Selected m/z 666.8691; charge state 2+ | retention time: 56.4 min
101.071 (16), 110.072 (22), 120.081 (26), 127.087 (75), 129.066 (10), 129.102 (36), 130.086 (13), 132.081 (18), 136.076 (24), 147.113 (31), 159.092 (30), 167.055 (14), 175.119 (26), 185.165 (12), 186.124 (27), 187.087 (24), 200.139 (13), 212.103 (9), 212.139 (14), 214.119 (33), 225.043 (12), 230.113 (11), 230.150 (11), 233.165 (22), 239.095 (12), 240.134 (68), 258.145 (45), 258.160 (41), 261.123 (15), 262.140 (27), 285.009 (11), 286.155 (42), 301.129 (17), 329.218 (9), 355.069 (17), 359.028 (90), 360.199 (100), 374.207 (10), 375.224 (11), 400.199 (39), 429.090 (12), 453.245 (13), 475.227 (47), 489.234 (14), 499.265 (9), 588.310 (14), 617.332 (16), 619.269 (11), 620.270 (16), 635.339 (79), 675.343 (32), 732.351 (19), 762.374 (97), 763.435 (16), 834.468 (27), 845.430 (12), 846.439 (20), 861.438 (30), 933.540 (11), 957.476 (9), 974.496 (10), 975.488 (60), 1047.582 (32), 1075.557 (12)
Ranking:
#1 VWNVAKPYIDK (near certain)
Chemical formula: C64H97N15O16; Calculated mass: 1331.7238 Da; Intensity explained: 30%; Backbone bonds with an ion: 9 of 10; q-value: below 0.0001; Protein match: Histidine ammonia-lyase (hal, A0A8C4IAH0); Protein's organism: Dicentrarchus labrax; Order taken from the database: P7-Y8
Fragment assignments:
ion	m/z
y1-18	129.102
y1-17	130.086
imm Y	136.076
y1	147.113
imm W	159.092
a2	258.160
y2	262.140
b2	286.155
internal PYI	374.207
y3	375.224
b3	400.199
internal PYID	489.234
b4	499.265
y10^2	617.332
y5	635.339
y6	763.435
y7	834.468
y8	933.540
y9	1047.582
Looks chimeric with: GATQQILDEAER/2 at m/z 665.83, with b2 129.066, y1 175.119, b3 230.113, y5 619.269, y6 732.351, y7 845.430

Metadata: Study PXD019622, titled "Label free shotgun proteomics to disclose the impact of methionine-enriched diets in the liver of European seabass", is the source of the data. Sample source (organism): Dicentrarchus labrax. Sample conditions: material: liver; time: 85 days of feeding. The peptides result from digestion with trypsin. For these measurements the instrument was Q Exactive.